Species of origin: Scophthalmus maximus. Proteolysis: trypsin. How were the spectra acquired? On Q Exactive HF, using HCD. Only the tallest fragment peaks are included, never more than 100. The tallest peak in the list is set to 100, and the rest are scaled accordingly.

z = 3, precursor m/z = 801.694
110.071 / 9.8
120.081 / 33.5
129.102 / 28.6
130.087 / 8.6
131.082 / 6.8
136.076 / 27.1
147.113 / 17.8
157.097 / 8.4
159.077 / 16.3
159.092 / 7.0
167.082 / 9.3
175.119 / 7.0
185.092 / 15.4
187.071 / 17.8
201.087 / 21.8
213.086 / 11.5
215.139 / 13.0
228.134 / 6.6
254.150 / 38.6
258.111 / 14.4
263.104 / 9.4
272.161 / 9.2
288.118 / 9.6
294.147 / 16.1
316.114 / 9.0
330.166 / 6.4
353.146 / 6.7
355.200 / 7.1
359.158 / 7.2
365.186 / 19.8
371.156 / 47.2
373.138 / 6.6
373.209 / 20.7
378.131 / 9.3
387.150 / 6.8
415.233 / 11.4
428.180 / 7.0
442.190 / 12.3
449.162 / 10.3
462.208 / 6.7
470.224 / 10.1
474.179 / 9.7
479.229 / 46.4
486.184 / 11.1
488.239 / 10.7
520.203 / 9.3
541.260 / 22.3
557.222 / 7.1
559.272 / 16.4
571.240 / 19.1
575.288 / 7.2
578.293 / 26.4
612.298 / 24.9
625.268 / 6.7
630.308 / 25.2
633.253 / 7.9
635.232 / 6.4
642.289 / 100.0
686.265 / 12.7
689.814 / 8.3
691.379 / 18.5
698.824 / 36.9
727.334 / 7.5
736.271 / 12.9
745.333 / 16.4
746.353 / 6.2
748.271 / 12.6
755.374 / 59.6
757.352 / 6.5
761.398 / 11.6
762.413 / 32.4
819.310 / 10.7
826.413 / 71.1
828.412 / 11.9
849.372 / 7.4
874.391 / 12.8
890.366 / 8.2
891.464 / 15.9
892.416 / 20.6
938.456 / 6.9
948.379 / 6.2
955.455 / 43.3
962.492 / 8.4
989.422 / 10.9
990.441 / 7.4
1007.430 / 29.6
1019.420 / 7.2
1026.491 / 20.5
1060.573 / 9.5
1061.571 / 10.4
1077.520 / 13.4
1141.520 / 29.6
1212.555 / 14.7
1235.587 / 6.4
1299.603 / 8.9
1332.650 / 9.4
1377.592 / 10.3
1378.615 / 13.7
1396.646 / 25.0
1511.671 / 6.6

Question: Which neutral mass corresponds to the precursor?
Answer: Neutral mass = 3 × (m/z − 1.00728) = 2402.060 Da.

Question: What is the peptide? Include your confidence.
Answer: GTITDAADFDPSADAEALYNAM[Oxidation]K
P(correct): 0.99

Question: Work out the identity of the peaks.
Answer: 120.08 is immonium F | 129.10 is y1-H2O | 130.09 is y1-NH3 | 131.08 is a2 | 136.08 is immonium Y | 147.11 is y1 | 157.10 is PS-CO internal | 159.08 is b2 | 167.08 is PS-H2O internal | 185.09 is PS internal | 187.07 is DA internal | 201.09 is AE internal | 213.09 is DP internal | 215.14 is TI internal | 254.15 is b3-H2O | 258.11 is DAA internal | 263.10 is DF internal | 272.16 is b3 | 288.12 is TDA internal | 294.15 is y2 | 316.11 is DAE internal | 330.17 is ITD internal | 355.20 is b4-H2O | 359.16 is TDAA internal | 365.19 is y3 | 371.16 is DPSA internal | 373.14 is DAAD internal | 373.21 is b4 | 378.13 is DFD internal | 387.15 is ADAE internal | 415.23 is y4-CH4SO | 442.19 is PSADA internal | 462.21 is y4-NH3 | 470.22 is b5-H2O | 479.23 is y4 | 488.24 is b5 | 541.26 is b6-H2O | 559.27 is b6 | 571.24 is PSADAE internal | 578.29 is y5-CH4SO | 612.30 is b7-H2O | 625.27 is y5-NH3 | 630.31 is b7 | 642.29 is y5 | 689.81 is y13-H2O 2+ | 691.38 is y6-CH4SO | 698.82 is y13 2+ | 727.33 is b8-H2O | 745.33 is b8 | 755.37 is y6 | 762.41 is y7-CH4SO | 826.41 is y7 | 874.39 is b9-H2O | 891.46 is y8-CH4SO | 892.42 is b9 | 955.46 is y8 | 962.49 is y9-CH4SO | 989.42 is b10-H2O | 1007.43 is b10 | 1026.49 is y9 | 1077.52 is y10-CH4SO | 1141.52 is y10 | 1212.56 is y11 | 1235.59 is y12-CH4SO | 1299.60 is y12 | 1332.65 is y13-CH4SO | 1377.59 is b14 | 1378.62 is y13-H2O | 1396.65 is y13 | 1511.67 is y14

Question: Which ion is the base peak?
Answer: m/z 642.289 represents y5, namely the last 5 residues (YNAMK), charge 1+.